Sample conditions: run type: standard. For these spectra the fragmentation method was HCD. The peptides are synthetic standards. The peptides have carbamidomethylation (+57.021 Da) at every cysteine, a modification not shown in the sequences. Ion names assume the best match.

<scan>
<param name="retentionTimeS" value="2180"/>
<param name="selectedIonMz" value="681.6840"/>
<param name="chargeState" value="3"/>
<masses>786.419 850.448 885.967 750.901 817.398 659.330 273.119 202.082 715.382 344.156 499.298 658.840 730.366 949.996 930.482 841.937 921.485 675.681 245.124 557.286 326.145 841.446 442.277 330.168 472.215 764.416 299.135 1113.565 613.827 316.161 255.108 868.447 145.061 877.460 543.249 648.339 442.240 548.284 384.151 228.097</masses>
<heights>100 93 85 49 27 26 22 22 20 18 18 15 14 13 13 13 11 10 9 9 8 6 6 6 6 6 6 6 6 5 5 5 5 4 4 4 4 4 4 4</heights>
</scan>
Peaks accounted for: y15++ at 786.419 | y16++ at 850.448 | y17++ at 885.967 | y14++ at 750.901 | y8 at 817.398 | y6 at 659.330 | b4 at 273.119 | b3 at 202.082 | y13++ at 715.382 | b5 at 344.156 | y5 at 499.298 | y12++ at 658.840 | y7 at 730.366 | y19++ at 949.996 | y9 at 930.482 | y16-NH3++ at 841.937 | y18++ at 921.485 | p-H2O+++ at 675.681 | a4 at 245.124 | b12++ at 557.286 | b5-H2O at 326.145 | y16-H2O++ at 841.446 | y4 at 442.277 | y6++ at 330.168 | b6 at 472.215 | b12 at 1113.565 | b13++ at 613.827 | a5 at 316.161 | b4-H2O at 255.108 | b2 at 145.061 | y17-NH3++ at 877.460 | b7 at 543.249 | b14-H2O++ at 648.339 | b10++ at 442.240 | b12-H2O++ at 548.284
Best hit: SGGAAQAALRTELSACGPLGR
How sure: high, 99%
Not ruled out: nothing close
Chemical formula: C83H143N29O29S | Monoisotopic mass: 2042.0327 Da | Share of listed intensity explained: 96% | Observed mass: 2042.030 Da | Order taken from the database: S1-G2, T11-E12, P18-R21